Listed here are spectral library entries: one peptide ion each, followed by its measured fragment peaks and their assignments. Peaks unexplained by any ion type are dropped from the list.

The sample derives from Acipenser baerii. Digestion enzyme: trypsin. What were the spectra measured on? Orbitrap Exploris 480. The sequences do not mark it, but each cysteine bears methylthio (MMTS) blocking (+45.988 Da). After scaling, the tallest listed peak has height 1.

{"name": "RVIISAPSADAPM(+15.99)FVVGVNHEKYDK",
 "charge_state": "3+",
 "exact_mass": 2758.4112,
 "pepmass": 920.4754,
 "peaks": [[1010.563,1.000,"b10"],[1081.601,0.935,"b11"],[640.412,0.453,"b6"],[1188.602,0.436,"y10"],[1089.532,0.393,"y9"],[245.096,0.260,"int. PM(+15.99)"],[1287.667,0.196,"y11"],[1434.741,0.176,"y12"],[1678.822,0.140,"y14"],[1614.827,0.139,"y14-64"],[933.446,0.121,"y7"],[120.081,0.119,"immonium F"],[129.102,0.109,"y1-18"],[392.163,0.108,"int. PM(+15.99)F"],[425.203,0.084,"y3"],[819.395,0.083,"y6"],[110.071,0.076,"immonium H"],[1171.579,0.076,"y10-17"],[1325.691,0.075,"b13"],[482.344,0.073,"b4"],[612.416,0.072,"a6"],[1178.646,0.072,"b12"],[1053.612,0.071,"a11"],[491.232,0.070,"int. PM(+15.99)FV"],[824.501,0.066,"b8"],[553.301,0.066,"y4"],[1072.516,0.066,"y9-17"],[895.535,0.063,"b9"],[993.539,0.061,"b10-17"],[682.340,0.061,"y5"],[569.380,0.059,"b5"],[1032.506,0.058,"y8"],[147.113,0.058,"y1"],[442.192,0.057,"int. PSADA"]]}
Estimated probability: 99%